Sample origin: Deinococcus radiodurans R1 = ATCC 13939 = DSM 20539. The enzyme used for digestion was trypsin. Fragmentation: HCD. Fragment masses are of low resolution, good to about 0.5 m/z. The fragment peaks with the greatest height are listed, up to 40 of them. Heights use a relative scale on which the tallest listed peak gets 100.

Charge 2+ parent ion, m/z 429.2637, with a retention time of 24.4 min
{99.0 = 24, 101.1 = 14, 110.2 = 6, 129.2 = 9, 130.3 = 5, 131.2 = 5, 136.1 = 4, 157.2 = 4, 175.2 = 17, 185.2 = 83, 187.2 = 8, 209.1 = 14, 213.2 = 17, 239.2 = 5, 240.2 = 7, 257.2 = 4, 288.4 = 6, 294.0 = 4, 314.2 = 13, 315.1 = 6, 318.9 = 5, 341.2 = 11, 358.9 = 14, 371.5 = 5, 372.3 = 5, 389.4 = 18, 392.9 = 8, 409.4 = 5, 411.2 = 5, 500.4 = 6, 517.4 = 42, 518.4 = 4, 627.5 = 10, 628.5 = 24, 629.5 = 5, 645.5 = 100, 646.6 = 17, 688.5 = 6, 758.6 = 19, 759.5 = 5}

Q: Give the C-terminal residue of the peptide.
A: Arginine [R].

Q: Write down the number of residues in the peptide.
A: 7 amino acid residues.

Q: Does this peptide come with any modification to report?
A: No modification to report.

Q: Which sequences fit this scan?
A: VIQQTIR (0.99)

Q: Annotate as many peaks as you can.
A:
175.2 y1+ +R
288.4 y2+ +I
389.4 y3+ +T
517.4 y4+ +Q
645.5 y5+ +Q
758.6 y6+ +I
213.2 b2+ +VI
341.2 b3+ +Q
157.2 y1-H2O+
372.3 y3-NH3+
500.4 y4-NH3+
627.5 y5-H2O+
628.5 y5-NH3+
314.2 y5-H2O++
185.2 a2+
518.4 y4+ iso1
629.5 y5-NH3+ iso1
646.6 y5+ iso1
759.5 y6+ iso1

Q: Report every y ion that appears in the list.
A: y1, y2, y3, y4, y5 and y6.

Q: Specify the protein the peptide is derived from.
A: Acetyl-coenzyme A carboxylase carboxyl transferase subunit beta (accD, Q9RV15), residues 232 to 238.